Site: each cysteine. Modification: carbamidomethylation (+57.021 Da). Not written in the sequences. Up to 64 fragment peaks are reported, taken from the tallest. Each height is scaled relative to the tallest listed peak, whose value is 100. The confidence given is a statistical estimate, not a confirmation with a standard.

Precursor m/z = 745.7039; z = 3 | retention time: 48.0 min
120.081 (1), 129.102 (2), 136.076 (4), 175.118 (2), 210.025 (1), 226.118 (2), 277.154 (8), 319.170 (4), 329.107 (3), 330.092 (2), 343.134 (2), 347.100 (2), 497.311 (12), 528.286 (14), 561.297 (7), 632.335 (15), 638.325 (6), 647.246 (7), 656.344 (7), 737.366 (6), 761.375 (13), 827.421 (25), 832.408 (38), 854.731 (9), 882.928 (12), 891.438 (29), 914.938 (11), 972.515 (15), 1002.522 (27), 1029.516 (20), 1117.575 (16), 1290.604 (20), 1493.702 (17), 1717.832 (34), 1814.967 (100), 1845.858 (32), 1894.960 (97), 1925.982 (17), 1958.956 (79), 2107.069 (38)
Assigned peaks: 175.118 is y1, 319.170 is y3, 561.297 is y5, 632.335 is y6, 761.375 is y7, 832.408 is y8, 1002.522 is y10, 1717.832 is y16, 1845.858 is y17, 1958.956 is y18, 277.154 is b2, 1290.604 is b11, 914.938 is y17-NH3^2+, 1894.960 is y18-CH4SO, 136.076 is Y immonium
Peptide call: LYIQARPM[+15.9949]EDGLAEAIESGR (0.99)
PTMs: oxidation on M8
Elemental formula: C95H155N27O33S
Share of listed intensity explained: 52%
Bonds covered: 11 of 19
Protein's organism: Chlamydomonas reinhardtii
Precursor neutral mass: 2234.090 Da
Order not shown by the fragments: L1-Y2, A5-D10, I16-E17, S18-G19

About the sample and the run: Species: Chlamydomonas reinhardtii. Recorded for this sample: material: cells, membrane-enriched pellet; treatment: control (UV-B blocked); time: 16 h; medium: High Salt Medium. Digestion: trypsin. Measured on Q Exactive HF.